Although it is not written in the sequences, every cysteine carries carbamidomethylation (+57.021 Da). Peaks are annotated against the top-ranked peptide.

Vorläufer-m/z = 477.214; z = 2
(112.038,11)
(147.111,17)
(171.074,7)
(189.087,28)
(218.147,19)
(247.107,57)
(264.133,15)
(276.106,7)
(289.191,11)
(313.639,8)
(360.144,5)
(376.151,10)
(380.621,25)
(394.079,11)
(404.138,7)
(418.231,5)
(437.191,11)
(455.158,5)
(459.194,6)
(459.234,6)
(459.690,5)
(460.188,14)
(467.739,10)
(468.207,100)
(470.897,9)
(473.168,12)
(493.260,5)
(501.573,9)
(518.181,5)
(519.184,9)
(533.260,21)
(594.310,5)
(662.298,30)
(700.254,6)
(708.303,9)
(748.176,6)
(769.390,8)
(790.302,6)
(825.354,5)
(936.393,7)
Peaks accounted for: 147.111 (y_1) | 218.147 (y_2) | 289.191 (y_3) | 418.231 (y_4) | 533.260 (y_5) | 662.298 (y_6) | 825.354 (y_7) | 404.138 (b_3-NH3) | 518.181 (b_4-H2O) | 790.302 (b_7-NH3) | 264.133 (a_2) | 468.207 (precursor-H2O²⁺)
Best hit: QYEDEAAK (very strong)
Modified residues: none
Formula: C40H60N10O17
Calculated mass: 952.4138 Da
Share of listed intensity explained: 44%
Bonds covered: 7 of 7
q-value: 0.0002
Protein: Periplakin (PPL, O60437)
Protein positions: 1136-1143
Taxon: Homo sapiens

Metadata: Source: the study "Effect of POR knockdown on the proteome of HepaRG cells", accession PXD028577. The sample derives from Homo sapiens. Recorded for this sample: strain: HepaRG; material: differentiated HepaRG cells. Digestion enzyme: trypsin. Recorded on 6550 iFunnel Q-TOF LC/MS.